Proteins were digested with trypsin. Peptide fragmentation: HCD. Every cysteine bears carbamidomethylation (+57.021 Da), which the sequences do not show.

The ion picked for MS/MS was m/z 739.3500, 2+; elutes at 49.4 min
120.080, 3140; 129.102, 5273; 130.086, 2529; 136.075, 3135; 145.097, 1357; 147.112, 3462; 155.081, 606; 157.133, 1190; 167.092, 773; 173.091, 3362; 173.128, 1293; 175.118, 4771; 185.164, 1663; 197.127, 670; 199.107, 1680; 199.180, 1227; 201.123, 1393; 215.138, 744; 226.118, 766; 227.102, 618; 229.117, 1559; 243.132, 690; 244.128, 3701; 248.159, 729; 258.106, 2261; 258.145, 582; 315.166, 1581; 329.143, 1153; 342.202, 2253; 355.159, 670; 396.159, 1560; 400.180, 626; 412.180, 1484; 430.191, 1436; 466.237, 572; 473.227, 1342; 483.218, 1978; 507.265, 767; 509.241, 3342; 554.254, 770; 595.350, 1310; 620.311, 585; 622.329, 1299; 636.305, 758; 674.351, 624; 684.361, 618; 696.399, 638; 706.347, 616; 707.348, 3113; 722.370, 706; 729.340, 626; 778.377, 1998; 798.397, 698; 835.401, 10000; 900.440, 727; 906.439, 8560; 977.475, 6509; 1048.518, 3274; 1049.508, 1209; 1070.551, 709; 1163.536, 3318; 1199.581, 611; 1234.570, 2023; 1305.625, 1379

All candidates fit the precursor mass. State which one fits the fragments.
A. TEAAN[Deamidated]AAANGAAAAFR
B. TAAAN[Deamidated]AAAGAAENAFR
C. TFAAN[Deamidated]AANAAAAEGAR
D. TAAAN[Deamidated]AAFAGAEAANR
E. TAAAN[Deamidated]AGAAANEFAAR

B, i.e. TAAAN[Deamidated]AAAGAAENAFR.

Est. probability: 0.99
Fragment matches: 120.080 (imm F), 145.097 (a_2), 155.081 (b_2-H2O), 173.091 (b_2), 175.118 (y_1), 226.118 (b_3-H2O), 244.128 (b_3), 258.106 (int(AAN[Deamidated])), 315.166 (b_4), 329.143 (int(AAAN[Deamidated])), 412.180 (b_5-H2O), 430.191 (b_5), 483.218 (b_6-H2O), 507.265 (y_4), 554.254 (b_7-H2O), 636.305 (y_5), 707.348 (y_6), 778.377 (y_7), 835.401 (y_8), 906.439 (y_9), 977.475 (y_10), 1048.518 (y_11), 1163.536 (y_12), 1234.570 (y_13), 1305.625 (y_14)